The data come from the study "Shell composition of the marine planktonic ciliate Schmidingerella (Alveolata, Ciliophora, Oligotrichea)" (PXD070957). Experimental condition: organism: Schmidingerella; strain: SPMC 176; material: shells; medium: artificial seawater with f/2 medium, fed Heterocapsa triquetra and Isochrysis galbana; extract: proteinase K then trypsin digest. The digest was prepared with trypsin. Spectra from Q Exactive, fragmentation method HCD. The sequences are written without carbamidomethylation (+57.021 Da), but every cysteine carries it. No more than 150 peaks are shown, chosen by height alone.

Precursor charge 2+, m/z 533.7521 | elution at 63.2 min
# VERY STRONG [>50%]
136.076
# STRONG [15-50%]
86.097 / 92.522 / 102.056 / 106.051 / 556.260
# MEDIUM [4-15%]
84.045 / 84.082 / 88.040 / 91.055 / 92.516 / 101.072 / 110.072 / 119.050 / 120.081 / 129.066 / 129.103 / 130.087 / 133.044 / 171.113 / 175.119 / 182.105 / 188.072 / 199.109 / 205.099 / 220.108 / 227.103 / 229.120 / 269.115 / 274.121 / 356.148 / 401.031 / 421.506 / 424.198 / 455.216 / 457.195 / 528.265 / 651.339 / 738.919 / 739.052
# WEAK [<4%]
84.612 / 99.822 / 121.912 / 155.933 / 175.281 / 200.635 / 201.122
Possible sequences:
* TPEEVIEYS (prob. 0.98)
Modifications: none; Bonds covered: 5 of 8; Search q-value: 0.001; Specificity: one end was not made by the enzyme; Residues the ladder does not order: T1-P2, I6-E7
Assigned peaks:
imm(E-H2O) 84.045
imm(L/I) 86.097
y1-H2O 88.040
imm(E) 102.056
y1 106.051
imm(Y) 136.076
a2 171.113
b2 199.109
internal EV-CO 201.122
internal PE 227.103
internal EV 229.120
y2 269.115
internal PEE 356.148
internal PEEV 455.216
b4 457.195
a5 528.265
b5 556.260
b6-H2O 651.339